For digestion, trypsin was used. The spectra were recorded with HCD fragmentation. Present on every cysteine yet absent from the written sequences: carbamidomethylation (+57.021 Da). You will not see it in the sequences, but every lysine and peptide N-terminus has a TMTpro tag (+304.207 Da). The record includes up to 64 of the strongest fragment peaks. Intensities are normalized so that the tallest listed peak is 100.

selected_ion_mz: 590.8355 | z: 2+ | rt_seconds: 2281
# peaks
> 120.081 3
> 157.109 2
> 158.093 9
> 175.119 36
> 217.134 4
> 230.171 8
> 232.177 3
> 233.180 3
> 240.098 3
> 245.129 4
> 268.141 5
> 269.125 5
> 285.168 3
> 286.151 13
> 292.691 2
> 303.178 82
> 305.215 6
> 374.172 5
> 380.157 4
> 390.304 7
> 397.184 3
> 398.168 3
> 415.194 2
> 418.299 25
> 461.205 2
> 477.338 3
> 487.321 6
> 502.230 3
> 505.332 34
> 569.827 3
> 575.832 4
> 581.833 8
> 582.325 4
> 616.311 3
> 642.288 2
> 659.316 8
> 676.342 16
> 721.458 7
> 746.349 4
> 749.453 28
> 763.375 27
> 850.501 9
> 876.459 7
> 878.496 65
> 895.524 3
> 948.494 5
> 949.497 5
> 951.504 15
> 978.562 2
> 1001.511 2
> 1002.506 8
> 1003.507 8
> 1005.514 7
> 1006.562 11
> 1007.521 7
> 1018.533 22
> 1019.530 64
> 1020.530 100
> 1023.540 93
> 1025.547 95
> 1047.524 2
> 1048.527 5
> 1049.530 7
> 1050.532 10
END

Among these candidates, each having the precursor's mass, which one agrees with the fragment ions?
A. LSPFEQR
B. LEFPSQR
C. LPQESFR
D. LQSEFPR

The answer is A. Matches among the b and y ions: 9 for A, 6 for B, 4 for C and 4 for D.

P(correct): 0.98
What each peak is: 120.081 (immonium F), 157.109 (y1-H2O+), 158.093 (y1-NH3+), 175.119 (y1+), 217.134 (int PF-CO), 245.129 (int PF), 285.168 (y2-H2O+), 286.151 (y2-NH3+), 303.178 (y2+), 305.215 (tag ion), 374.172 (int PFE), 390.304 (a1+), 415.194 (y3-NH3+), 418.299 (b1+), 461.205 (int SPFE), 477.338 (a2+), 487.321 (b2-H2O+), 502.230 (int PFEQ), 505.332 (b2+), 581.833 (precursor-H2O++), 582.325 (precursor-NH3++), 659.316 (y5-NH3+), 676.342 (y5+), 721.458 (a4+), 746.349 (y6-NH3+), 749.453 (b4+), 763.375 (y6+), 850.501 (a5+), 878.496 (b5+), 978.562 (a6+), 1006.562 (b6+)